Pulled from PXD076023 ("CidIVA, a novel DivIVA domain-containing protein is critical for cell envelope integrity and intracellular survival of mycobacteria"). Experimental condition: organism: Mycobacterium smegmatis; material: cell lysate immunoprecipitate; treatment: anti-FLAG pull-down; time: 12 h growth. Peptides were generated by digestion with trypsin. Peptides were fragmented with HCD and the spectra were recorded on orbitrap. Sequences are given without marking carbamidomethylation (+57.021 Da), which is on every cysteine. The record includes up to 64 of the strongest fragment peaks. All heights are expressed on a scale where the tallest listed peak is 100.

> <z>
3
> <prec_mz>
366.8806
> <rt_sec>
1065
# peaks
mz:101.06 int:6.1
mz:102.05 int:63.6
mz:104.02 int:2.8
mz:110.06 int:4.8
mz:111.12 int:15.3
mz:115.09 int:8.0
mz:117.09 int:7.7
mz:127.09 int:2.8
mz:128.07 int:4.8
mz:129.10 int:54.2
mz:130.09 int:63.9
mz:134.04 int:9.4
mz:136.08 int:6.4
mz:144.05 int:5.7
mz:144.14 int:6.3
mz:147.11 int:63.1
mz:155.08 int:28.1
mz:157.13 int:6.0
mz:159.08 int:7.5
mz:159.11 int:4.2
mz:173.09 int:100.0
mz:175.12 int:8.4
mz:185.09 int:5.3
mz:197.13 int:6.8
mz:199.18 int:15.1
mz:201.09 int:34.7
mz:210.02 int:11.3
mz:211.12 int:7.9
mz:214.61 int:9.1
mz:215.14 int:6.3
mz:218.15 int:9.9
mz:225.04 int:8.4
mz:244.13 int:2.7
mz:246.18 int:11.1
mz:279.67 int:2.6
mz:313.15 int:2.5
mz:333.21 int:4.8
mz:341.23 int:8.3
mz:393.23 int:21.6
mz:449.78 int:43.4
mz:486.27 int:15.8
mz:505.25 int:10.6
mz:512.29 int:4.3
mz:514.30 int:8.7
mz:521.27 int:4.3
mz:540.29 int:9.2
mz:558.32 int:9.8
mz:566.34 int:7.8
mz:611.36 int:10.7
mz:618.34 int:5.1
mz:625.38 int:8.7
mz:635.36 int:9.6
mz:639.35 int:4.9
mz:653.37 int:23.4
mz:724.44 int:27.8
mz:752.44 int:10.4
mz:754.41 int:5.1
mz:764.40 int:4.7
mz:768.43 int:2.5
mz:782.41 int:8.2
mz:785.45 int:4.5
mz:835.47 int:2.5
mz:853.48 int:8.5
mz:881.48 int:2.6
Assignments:
E immonium: 102.05
int PG-CO: 127.09
y1-H2O: 129.10
y1-NH3: 130.09
y1: 147.11
int PG: 155.08
int AS: 159.08
a2: 173.09
b2: 201.09
y2: 246.18
y6++: 279.67
int PGAS: 313.15
y3: 333.21
int LAR: 341.23
y8++: 393.23
y9++: 449.78
y10++: 514.30
y6: 558.32
y8-NH3: 768.43
y8: 785.45
Peptide call: AELARPGASVK
Confidence in the match: 0.99
Mods: none
Precursor mass error: +0.6 ppm
Bonds covered: 7 of 10
Measured neutral mass: 1097.620 Da
Order taken from the database: A4-R5, P6-A8